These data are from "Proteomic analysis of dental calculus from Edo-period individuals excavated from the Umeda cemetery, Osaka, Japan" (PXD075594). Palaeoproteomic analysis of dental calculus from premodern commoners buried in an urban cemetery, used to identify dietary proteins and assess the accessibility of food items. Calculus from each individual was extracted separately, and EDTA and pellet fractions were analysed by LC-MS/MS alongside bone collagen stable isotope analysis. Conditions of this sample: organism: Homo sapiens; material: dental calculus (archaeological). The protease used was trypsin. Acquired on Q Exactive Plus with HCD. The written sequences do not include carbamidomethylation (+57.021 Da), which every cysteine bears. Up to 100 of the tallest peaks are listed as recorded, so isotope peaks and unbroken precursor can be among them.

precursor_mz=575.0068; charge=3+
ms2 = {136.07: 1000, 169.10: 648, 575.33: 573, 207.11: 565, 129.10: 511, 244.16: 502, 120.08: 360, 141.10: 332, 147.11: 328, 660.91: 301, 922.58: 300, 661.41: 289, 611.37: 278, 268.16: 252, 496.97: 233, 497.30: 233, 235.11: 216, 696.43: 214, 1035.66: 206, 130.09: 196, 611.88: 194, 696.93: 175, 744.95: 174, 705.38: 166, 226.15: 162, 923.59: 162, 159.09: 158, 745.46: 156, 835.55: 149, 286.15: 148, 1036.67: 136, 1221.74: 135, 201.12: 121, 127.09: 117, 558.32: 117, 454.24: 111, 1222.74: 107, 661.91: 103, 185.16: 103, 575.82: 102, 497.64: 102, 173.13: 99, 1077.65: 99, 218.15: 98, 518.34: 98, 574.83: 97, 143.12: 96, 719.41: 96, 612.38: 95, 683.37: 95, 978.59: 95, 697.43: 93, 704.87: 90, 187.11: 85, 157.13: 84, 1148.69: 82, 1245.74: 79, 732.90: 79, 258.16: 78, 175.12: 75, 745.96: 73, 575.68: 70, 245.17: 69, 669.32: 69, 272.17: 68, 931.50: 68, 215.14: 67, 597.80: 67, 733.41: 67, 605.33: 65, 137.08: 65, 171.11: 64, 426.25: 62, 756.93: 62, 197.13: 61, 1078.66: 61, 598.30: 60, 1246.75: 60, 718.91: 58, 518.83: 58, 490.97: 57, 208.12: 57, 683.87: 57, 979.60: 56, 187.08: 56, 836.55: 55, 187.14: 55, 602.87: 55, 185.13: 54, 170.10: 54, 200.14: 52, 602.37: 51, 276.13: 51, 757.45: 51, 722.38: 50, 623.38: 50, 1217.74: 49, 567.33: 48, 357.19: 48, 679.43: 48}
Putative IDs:
1. YAPAVWISPRPKLPK [high]
PTMs: none; Chemical formula: C84H131N21O18; Error: +0.3 ppm; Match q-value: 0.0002; Stretches of unproven order: Y1-A2, P9-L13
Assigned peaks:
147.11 y1
244.16 y2
835.55 y7
922.58 y8
1035.66 y9
518.34 y9^2
1221.74 y10
611.37 y10^2
660.91 y11^2
696.43 y12^2
744.95 y13^2
496.97 y13^3
235.11 b2
129.10 y1-H2O
130.09 y1-NH3
226.15 y2-H2O
602.37 y10-H2O^2
207.11 a2
141.10 int. AP-CO
143.12 int. AV-CO
169.10 int. AP
171.11 int. AV
173.13 int. IS-CO
201.12 int. IS
268.16 int. PAV
286.15 int. VW
357.19 int. AVW
454.24 int. PAVW
136.07 Imm-Y
159.09 Imm-W
137.08 Imm-Y+i
170.10 int. AP+i
208.12 a2+i
245.17 y2+i
497.30 y13^3+i
497.64 y13^3+2i
518.83 y9^2+i
602.87 y10-H2O^2+i
611.88 y10^2+i
612.38 y10^2+2i
661.41 y11^2+i
661.91 y11^2+2i
696.93 y12^2+i
697.43 y12^2+2i
745.46 y13^2+i
745.96 y13^2+2i
836.55 y7+i
923.59 y8+i
1036.67 y9+i
1222.74 y10+i